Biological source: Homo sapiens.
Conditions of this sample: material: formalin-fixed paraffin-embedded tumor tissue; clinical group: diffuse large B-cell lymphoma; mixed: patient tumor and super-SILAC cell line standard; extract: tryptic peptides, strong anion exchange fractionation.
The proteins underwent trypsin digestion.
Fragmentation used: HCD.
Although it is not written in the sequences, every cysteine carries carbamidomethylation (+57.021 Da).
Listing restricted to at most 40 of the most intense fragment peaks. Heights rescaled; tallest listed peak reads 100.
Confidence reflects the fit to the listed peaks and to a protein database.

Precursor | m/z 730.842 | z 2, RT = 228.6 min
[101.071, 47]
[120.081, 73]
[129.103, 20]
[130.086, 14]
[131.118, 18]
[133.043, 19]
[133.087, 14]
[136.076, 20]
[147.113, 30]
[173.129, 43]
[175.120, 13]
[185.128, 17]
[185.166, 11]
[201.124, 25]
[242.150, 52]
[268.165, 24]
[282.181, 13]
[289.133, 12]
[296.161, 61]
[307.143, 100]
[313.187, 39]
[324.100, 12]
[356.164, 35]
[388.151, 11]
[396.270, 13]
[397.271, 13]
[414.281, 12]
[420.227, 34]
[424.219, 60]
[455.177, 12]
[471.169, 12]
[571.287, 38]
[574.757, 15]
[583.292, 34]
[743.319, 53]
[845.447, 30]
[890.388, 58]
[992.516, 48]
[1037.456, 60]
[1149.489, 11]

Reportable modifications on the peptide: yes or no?
Yes. To be listed: cyclisation to pyroglutamate on the N-terminus.

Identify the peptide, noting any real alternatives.
[Gln->pyro-Glu]-QALQFFCYICK
Reliability: 0.99
Competing matches: -

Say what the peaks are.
{"101.07": "Imm-Q", "120.08": "Imm-F", "129.10": "y1-H2O", "130.09": "y1-NH3", "133.04": "Imm-C(cam)", "136.08": "Imm-Y", "147.11": "y1", "185.13": "int(AL)", "242.15": "int(LQ)", "268.17": "a3", "289.13": "y2-H2O", "296.16": "b3", "307.14": "y2", "313.19": "int(ALQ)", "324.10": "int(CY)", "420.23": "y3", "424.22": "b4", "455.18": "int(FFC)", "471.17": "int(FCY)", "571.29": "b5", "583.29": "y4", "743.32": "y5", "890.39": "y6", "1037.46": "y7"}

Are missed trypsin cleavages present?
Missed cleavages: none.

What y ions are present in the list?
y1, y2, y3, y4, y5, y6 and y7.

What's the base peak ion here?
The peak at m/z 307.143 is the ion y2, which here means the last 2 residues (CK), charge 1+.

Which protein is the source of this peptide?
Cip1-interacting zinc finger protein (CIZ1, Q9ULV3), residues 589 to 599.